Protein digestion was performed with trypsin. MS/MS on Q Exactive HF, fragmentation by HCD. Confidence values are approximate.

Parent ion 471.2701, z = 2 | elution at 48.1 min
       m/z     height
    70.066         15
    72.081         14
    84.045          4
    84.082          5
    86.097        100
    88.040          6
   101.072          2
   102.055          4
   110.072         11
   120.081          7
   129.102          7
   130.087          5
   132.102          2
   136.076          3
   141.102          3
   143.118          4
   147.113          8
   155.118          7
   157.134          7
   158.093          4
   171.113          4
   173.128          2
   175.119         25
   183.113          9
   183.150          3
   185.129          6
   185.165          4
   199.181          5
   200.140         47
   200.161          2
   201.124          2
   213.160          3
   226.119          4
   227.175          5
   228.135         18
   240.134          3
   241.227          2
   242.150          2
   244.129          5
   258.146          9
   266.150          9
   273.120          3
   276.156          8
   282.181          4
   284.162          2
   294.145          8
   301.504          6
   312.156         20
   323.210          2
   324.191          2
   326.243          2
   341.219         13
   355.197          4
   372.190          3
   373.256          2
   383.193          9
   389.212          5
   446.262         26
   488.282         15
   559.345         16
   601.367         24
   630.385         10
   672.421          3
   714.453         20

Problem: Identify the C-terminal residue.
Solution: K, lysine.

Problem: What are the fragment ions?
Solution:
a1 84.045
immonium K-NH3 84.082
immonium L/I 86.097
immonium Q 101.072
immonium E 102.055
y1-H2O 129.102
y1-NH3 130.087
y1 147.113
internal-ALG 242.150
y2-H2O 258.146
y2 276.156
a3 284.162
b3-H2O 294.145
b3 312.156
a4 355.197
b4 383.193
y4 446.262
y5 559.345
y6 630.385

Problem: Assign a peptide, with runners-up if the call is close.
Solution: (-17.03)-QSLALGLEK (99%)
Probable second peptide in the scan: NLLLVVDR, 2+, precursor 471.29. Ions: y1 175.119, b2 228.135, b3 341.219, y3 389.212, y4 488.282, y5 601.367, y6 714.453